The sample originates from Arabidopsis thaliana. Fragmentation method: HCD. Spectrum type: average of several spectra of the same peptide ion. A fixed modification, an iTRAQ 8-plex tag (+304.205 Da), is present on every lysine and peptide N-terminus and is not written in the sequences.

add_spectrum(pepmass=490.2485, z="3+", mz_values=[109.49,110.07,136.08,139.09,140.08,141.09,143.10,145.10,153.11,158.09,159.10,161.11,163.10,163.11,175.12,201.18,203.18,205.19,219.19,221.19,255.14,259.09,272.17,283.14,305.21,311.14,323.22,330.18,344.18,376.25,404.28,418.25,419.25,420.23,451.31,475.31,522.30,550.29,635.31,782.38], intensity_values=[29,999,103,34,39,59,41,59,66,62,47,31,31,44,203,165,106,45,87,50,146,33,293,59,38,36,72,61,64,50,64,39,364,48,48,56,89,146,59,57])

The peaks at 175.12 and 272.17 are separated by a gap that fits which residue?
Here the gap is 97.05, a match for proline (P) with its residue mass of 97.05.

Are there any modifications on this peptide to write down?
No, none to report.

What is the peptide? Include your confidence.
NMHFYAEPR - confident

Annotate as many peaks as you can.
immonium H = 110.07 | immonium Y = 136.08 | y1-NH3 = 158.09 | y1 = 175.12 | y2-NH3 = 255.14 | y2 = 272.17 | internal FY-CO = 283.14 | whole tag = 305.21 | internal FY = 311.14 | b3^2+ = 344.18 | b1 = 419.25 | a2 = 522.30 | b2 = 550.29 | y5 = 635.31 | y6 = 782.38

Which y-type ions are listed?
y1, y2, y5 and y6.

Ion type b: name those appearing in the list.
b1, b2 and b3.